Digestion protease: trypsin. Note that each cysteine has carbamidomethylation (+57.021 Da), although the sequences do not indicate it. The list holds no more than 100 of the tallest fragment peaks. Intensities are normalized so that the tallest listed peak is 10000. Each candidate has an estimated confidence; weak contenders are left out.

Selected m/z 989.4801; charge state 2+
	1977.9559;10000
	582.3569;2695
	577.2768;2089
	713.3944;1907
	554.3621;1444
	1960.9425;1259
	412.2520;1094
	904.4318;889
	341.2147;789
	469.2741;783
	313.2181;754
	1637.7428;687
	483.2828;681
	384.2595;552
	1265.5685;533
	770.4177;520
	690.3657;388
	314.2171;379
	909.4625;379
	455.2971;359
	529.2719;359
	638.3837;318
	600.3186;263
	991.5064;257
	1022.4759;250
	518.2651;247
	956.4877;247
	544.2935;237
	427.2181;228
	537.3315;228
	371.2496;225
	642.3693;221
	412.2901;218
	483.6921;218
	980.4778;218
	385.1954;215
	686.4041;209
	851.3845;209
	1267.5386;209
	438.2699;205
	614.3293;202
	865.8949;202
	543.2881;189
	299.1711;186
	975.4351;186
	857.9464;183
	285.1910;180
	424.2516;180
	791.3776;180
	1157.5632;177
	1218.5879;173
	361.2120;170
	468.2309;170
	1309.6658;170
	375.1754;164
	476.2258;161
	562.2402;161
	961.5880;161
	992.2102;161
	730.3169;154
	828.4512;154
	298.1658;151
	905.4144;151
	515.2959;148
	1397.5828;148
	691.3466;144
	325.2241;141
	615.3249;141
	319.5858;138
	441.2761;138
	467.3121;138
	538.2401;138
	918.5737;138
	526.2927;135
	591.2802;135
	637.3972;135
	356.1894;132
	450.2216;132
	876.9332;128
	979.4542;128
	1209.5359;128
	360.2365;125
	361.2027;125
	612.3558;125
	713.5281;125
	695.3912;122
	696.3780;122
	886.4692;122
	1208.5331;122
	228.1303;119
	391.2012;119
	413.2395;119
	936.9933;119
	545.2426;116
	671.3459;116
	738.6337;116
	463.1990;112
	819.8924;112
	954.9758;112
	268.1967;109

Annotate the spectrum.
228.1303 (b(3)), 299.1711 (GIAG internal), 341.2147 (b(4)), 361.2120 (y(3)), 384.2595 (a(5)), 412.2520 (b(5)), 441.2761 (a(6)), 469.2741 (b(6)), 476.2258 (y(4)), 554.3621 (a(7)), 577.2768 (y(5)), 582.3569 (b(7)), 690.3657 (y(6)), 695.3912 (b(8)-18), 713.3944 (b(8)), 770.4177 (b(9)), 904.4318 (y(18)^2), 956.4877 (b(11)), 980.4778 (precursor-18^2), 1022.4759 (y(9)), 1157.5632 (b(13)), 1208.5331 (y(11)), 1209.5359 (y(11) isotope), 1265.5685 (y(12)), 1637.7428 (y(16)), 1977.9559 (precursor)

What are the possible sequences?
AVGIAGIMGGENSMITDDVK, 0.99